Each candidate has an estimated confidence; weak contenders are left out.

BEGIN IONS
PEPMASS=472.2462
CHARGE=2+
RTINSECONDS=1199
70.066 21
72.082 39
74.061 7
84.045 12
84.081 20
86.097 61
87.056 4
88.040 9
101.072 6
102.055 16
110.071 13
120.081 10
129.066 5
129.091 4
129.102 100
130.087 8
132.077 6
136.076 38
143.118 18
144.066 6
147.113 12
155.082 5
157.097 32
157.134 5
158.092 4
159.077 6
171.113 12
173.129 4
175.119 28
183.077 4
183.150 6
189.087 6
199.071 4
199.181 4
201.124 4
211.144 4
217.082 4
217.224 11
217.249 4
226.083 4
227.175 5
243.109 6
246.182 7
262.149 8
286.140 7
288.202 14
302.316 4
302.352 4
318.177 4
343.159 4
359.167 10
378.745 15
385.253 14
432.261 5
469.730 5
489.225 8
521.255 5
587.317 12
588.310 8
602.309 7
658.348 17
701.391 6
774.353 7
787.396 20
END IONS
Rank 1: GVEADSPLR (99%)
Modified residues: none
Elemental formula: C39H66N12O15
Calculated mass: 942.4771 Da
Precursor mass error: +0.8 ppm
Matched intensity: 54%
Bond coverage: 6 of 8
Order taken from the database: G1-V2, D5-S6
Interpreted peaks:
mz,ion
129.102,a2
86.097,Imm-L/I
72.082,Imm-V
157.097,b2
175.119,y1
70.066,Imm-P
787.396,y7
658.348,y6
102.055,Imm-E
385.253,y3
288.202,y2
587.317,y5
84.045,Imm-E-H2O
88.040,Imm-D
286.140,b3
183.150,internal PL-CO
211.144,internal PL
158.092,y1-NH3
Likely interfering peptide: AVGDIPGC(cam)R/2 at m/z 472.73, with b2 171.113, b4 343.159, y4 489.225, y5 602.309, y7 774.353

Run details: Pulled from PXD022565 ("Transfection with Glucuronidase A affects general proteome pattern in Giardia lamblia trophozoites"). Species: Giardia duodenalis assemblage B. Sample details: strain: WBC6; material: trophozoites; genotype: wild type (untransfected); medium: modified TYI-S-33. Enzymatic digestion was performed using trypsin. How were the spectra acquired? On Q Exactive HF, using HCD.